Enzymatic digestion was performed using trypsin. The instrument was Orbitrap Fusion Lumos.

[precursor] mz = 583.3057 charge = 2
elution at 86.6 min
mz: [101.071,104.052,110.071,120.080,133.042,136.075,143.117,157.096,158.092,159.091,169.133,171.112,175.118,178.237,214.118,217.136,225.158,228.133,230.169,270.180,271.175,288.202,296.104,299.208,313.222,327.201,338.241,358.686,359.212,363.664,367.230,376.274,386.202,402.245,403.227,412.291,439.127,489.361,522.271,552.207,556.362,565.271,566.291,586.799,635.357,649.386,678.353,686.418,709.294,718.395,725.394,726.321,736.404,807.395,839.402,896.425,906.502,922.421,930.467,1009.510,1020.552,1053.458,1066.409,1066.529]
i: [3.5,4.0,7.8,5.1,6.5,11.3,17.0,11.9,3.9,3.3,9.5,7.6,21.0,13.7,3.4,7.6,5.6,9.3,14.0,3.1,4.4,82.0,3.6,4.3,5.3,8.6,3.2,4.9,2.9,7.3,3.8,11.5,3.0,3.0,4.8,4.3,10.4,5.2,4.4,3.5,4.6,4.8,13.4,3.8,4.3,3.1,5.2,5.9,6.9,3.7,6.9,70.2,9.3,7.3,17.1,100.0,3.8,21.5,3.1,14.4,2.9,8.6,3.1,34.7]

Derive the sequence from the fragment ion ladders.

Precursor neutral mass is 1164.597 Da (m/z 583.3057, charge state 2+).

Reading the y ions from the C-terminus, with water plus a proton (19.018) as the start:
y1 175.118: +156.100 = R
y2 288.202: +113.084 = L/I
y3 403.227: +115.025 = D
y4 566.291: +163.064 = Y
y5 726.321: +160.030 = C(+57.02)
y6 839.402: +113.081 = L/I
y7 896.425: +57.023 = G
y8 1009.510: +113.085 = L/I
y9 1066.529: +57.019 = G
Intact peptide (MH+) less the final y ion: 99.08 = V

b fragments, read from the N-terminus, starting with one proton (1.007):
b(n) 157.096: +156.089 = a gap that fits R, or G + V (order open)
b(n) 270.180: +113.084 = L/I
b(n) 327.201: +57.021 = G

Matched to VGLGIC(cam)YDIR, 1164.596 Da calc. The steps do not tell L from I, so the letters chosen there are not shown by the ladders.

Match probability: 99%
Assigned peaks:
m/z 175.12: y1+
m/z 288.20: y2+
m/z 403.23: y3+
m/z 566.29: y4+
m/z 726.32: y5+
m/z 363.66: y5++
m/z 839.40: y6+
m/z 896.43: y7+
m/z 1009.51: y8+
m/z 1066.53: y9+
m/z 157.10: b2+
m/z 270.18: b3+
m/z 327.20: b4+
m/z 158.09: y1-NH3+
m/z 271.18: y2-NH3+
m/z 386.20: y3-NH3+
m/z 709.29: y5-NH3+
m/z 299.21: a4+
m/z 143.12: int GL-CO
m/z 171.11: int GL
m/z 228.13: int GLG
m/z 439.13: int C(cam)YD
m/z 552.21: int IC(cam)YD
m/z 133.04: Imm-C(cam)
m/z 136.08: Imm-Y